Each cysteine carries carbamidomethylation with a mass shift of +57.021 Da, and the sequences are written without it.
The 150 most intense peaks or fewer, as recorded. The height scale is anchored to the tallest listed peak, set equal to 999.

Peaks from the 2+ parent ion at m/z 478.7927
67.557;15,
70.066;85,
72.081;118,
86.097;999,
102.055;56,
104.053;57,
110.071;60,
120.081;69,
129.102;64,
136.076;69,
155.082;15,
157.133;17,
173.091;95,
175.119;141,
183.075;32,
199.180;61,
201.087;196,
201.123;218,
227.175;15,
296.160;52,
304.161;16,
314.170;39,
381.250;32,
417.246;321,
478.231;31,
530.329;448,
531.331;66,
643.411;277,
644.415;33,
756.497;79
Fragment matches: {"175.12": "y1", "304.16": "y2", "417.25": "y3", "530.33": "y4", "643.41": "y5", "756.50": "y6", "201.09": "b2", "314.17": "b3", "183.08": "b2-H2O", "296.16": "b3-H2O", "102.06": "a1", "173.09": "a2", "199.18": "internal LL-CO", "227.18": "internal LL", "86.10": "imm(L/I)", "531.33": "y4 iso1", "644.42": "y5 iso1"}
Peptide matches:
1. EALLILER (99%)
Modified residues: none; Chemical formula: C43H77N11O13; Matched intensity: 78%; Backbone bonds with an ion: 6 of 7; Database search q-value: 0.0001; Protein match: Transcriptional regulator, GntR family (PP_4277, Q88F22); Position in protein: 50-57; Order taken from the database: E1-A2

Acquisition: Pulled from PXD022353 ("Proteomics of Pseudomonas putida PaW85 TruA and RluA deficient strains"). The analysed material came from Pseudomonas putida KT2440. Recorded for this sample: strain: PaW85 (KT2440 isogenic); material: whole cells; genotype: wild type; medium: M9 glucose + casamino acids; time: mid-log phase. Cleavage enzyme: trypsin. Spectra were acquired on LTQ Orbitrap XL.